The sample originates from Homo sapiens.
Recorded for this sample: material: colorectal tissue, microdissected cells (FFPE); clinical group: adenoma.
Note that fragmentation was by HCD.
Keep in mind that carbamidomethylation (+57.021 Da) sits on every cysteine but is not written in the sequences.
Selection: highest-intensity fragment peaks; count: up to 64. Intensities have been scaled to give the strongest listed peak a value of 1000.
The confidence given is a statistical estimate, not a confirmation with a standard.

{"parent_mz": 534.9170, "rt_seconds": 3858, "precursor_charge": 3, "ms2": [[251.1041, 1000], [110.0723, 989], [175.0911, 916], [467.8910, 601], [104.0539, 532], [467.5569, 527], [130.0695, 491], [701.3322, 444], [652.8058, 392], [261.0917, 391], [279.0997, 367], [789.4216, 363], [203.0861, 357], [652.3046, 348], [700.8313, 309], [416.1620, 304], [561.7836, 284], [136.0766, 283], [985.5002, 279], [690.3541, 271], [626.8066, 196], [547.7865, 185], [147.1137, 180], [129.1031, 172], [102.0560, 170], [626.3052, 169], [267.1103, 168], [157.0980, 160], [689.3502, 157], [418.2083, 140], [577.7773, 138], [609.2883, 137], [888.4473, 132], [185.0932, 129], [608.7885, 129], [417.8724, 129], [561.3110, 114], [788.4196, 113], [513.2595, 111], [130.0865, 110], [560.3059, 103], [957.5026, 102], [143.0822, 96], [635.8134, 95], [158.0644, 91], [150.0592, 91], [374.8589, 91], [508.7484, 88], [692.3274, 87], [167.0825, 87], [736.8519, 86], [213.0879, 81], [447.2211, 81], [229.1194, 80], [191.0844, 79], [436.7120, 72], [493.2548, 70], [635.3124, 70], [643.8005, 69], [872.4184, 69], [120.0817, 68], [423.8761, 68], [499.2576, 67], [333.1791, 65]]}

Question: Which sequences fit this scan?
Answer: MAPSAEERTTIHEM
Est. probability: 99%

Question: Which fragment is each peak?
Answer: 150.06 = y(1), 279.10 = y(2), 416.16 = y(3), 508.75 = y(8)^2, 608.79 = y(10)^2, 652.30 = y(11)^2, 700.83 = y(12)^2, 467.56 = y(12)^3, 203.09 = b(2), 261.09 = y(2)-H2O, 175.09 = a(2), 102.06 = imm E, 104.05 = imm M, 110.07 = imm H, 467.89 = y(12)^3 M+1, 609.29 = y(10)^2 M+1, 652.81 = y(11)^2 M+1, 701.33 = y(12)^2 M+1
Likely interfering peptide: DYVEINGEK (2+), giving 147.11 = y(1), 333.18 = y(3), 447.22 = y(4), 560.31 = y(5), 689.35 = y(6), 788.42 = y(7)